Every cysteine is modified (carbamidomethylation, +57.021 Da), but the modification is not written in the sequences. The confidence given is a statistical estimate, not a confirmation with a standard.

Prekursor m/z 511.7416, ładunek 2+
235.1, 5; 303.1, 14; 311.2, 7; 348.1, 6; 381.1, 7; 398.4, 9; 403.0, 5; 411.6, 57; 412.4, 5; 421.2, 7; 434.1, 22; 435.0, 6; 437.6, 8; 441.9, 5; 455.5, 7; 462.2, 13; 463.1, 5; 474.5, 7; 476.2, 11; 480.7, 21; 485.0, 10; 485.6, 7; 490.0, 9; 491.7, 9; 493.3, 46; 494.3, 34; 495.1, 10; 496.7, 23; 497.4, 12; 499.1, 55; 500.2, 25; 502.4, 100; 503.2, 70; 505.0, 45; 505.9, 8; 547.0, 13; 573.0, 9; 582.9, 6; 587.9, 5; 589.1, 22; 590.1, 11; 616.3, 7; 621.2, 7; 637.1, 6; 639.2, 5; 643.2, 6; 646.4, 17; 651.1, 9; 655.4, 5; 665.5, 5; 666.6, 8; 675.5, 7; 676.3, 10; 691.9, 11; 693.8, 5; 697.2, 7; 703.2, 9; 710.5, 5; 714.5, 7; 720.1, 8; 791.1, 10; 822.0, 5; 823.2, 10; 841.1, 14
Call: AEM[+15.9949]QLMAGR 99%
Elemental formula: C40H71N13O14S2 | Calculated mass: 1021.4685 Da | Precursor mass error: +0.2 ppm | Matched intensity: 31% | Bond coverage: 6 of 8 | Protein match: Aspartate aminotransferase (KP509_20G012700, A0A8T2SEZ2) | Residues: 368-376 | Protein's organism: Ceratopteris richardii | Neutral mass: 1021.469 Da | Stretches of unproven order: A1-E2, G8-R9
Ions assigned:
502.4 precursor-H2O^2
411.6 y7^2
434.1 y4
589.1 b5
303.1 y3
547.0 y5
590.1 b5 13C
476.2 b4 or y8^2
791.1 b7
703.2 b6-NH3
720.1 b6
435.0 y4 13C
348.1 b3

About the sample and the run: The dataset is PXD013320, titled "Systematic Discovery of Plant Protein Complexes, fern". This one is from Ceratopteris richardii. Proteolysis: trypsin. Which instrument? Orbitrap Fusion. Fragment m/z values are accurate only to about 0.5.